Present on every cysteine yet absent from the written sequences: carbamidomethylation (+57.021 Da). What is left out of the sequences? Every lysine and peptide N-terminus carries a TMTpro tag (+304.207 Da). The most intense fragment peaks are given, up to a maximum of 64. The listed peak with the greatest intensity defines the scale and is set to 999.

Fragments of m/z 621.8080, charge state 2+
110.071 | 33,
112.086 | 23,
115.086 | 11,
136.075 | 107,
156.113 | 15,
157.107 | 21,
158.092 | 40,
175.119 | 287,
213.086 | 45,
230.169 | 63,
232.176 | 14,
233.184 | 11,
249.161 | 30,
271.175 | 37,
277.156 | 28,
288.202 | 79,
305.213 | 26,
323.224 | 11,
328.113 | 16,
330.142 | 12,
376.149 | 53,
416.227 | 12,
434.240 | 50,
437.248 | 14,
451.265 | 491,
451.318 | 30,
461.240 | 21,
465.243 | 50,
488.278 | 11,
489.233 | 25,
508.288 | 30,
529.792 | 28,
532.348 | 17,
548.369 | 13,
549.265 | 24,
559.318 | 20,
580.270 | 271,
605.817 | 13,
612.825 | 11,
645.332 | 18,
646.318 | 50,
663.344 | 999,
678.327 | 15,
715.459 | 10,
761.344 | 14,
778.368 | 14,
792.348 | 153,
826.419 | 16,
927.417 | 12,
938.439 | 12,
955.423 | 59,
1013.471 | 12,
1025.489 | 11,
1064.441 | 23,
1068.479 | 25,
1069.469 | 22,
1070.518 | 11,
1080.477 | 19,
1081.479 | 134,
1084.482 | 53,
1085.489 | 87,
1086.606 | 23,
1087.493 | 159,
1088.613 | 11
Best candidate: CDPDYLR, probability 0.98
Chemical formula: C47[13C]7H84N12[15N]2O17S
Explained intensity: 73%
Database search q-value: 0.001
Taxon: Homo sapiens
Measured neutral mass: 1241.601 Da
Assigned peaks:
y5	663.344
y3	451.265
y1	175.119
b2	580.270
b4	792.348
Imm-Y	136.075
y2	288.202
int(PDY)	376.149
y3-NH3	434.240
b1	465.243
y5-NH3	646.318
int(DP)	213.086
y1-NH3	158.092
y2-NH3	271.175
int(YL-CO)	249.161
int(YL)	277.156
intact tag	305.213
int(PDYL)	489.233
y4-NH3	549.265
Imm-R-NH3	112.086
y1-H2O	157.107
y5-H2O	645.332
int(DPD)	328.113
y6-NH3	761.344
y6	778.368
a1	437.248

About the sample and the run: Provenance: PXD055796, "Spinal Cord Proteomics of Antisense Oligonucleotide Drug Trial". The sample comes from Homo sapiens. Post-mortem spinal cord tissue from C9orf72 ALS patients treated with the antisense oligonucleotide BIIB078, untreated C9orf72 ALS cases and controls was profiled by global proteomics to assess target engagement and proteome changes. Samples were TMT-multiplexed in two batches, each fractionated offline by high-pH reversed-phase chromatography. Recorded for this sample: run type: fraction series; material: spinal cord tissue; extract: high-pH reversed-phase peptide fraction; fraction: 43. Protease used: trypsin. For these measurements the instrument was Orbitrap Astral and fragmentation was done by HCD.